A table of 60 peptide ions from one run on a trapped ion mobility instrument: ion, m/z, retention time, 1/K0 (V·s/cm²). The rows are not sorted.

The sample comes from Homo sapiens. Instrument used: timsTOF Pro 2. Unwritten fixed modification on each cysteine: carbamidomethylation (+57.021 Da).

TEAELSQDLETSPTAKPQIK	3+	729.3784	55.9	1.009
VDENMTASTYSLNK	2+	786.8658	51.0	1.053
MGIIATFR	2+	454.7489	63.0	0.828
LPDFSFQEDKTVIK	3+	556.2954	69.0	0.843
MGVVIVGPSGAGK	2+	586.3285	56.5	0.932
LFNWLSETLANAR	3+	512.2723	91.9	0.834
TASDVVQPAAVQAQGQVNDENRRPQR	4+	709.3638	42.5	0.975
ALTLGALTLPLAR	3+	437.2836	92.2	0.832
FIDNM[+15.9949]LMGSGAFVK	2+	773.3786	74.1	1.064
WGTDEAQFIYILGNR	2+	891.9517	91.1	1.112
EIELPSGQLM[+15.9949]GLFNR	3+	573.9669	86.5	0.905
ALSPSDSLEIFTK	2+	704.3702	77.1	1.023
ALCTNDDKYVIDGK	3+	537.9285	44.1	0.844
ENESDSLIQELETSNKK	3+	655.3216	63.6	0.942
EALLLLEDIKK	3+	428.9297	71.4	0.789
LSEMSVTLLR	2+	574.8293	68.2	0.924
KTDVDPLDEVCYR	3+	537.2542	59.3	0.823
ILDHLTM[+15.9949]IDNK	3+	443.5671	52.2	0.787
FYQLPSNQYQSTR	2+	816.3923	55.7	1.077
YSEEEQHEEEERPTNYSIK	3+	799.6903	36.7	0.994
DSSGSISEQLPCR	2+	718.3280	49.2	0.988
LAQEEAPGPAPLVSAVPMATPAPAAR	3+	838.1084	79.6	1.095
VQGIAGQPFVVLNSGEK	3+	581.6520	72.8	0.918
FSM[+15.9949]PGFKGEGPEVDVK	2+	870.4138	54.4	1.108
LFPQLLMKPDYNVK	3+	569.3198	75.9	0.900
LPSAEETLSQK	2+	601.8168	45.0	0.945
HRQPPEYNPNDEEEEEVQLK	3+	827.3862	44.7	0.970
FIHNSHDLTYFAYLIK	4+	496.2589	78.2	0.804
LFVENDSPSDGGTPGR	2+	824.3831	50.4	1.055
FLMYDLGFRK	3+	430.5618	71.9	0.776
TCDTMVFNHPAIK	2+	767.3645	52.0	1.075
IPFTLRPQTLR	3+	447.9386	61.0	0.840
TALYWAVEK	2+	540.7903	61.4	0.905
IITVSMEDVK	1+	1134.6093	59.9	1.421
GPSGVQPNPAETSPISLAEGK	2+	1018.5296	66.0	1.201
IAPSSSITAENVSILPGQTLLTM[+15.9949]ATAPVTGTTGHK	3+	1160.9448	89.5	1.128
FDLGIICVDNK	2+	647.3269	80.6	0.964
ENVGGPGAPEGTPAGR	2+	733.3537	35.0	0.999
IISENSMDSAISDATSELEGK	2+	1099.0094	84.6	1.232
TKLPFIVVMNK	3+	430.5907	69.7	0.775
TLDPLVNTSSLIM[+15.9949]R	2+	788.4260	77.8	1.067
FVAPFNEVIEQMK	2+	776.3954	87.4	1.043
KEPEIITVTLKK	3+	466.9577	49.4	0.791
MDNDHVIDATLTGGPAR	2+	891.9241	56.5	1.112
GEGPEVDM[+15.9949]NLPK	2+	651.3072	45.0	0.986
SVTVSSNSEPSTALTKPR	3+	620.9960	41.9	0.954
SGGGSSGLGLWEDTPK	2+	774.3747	64.0	1.071
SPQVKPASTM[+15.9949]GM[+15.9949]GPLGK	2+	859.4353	34.2	1.099
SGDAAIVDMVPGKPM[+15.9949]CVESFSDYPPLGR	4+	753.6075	83.3	1.019
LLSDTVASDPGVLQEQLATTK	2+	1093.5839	76.9	1.219
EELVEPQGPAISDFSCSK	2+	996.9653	68.7	1.197
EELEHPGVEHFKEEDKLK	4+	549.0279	40.5	0.874
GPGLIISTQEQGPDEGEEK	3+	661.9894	58.1	0.923
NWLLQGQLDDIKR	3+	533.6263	70.3	0.848
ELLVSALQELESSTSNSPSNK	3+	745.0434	91.1	1.022
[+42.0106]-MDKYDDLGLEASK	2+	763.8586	66.6	1.062
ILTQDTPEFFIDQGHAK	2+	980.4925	70.2	1.185
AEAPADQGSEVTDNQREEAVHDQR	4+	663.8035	32.1	0.945
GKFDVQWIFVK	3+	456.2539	79.0	0.824
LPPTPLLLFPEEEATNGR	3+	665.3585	93.7	0.932